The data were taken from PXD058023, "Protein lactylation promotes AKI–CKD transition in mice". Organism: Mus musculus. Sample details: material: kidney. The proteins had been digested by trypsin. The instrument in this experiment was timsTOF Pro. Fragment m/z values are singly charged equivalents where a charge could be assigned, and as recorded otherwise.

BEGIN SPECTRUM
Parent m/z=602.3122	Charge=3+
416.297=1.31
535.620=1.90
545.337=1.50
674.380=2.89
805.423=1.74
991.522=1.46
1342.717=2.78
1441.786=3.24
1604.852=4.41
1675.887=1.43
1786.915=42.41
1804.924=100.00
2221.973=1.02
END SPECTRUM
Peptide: EAYVHK(hib)SVMEELKR
Confidence: tentative
Measured neutral mass: 1803.915 Da
Assignments:
416.30 y3
535.62 y12+++
545.34 y4
674.38 y5
805.42 y6
991.52 y8
1342.72 y10
1441.79 y11
1604.85 y12
1675.89 y13
1804.92 precursor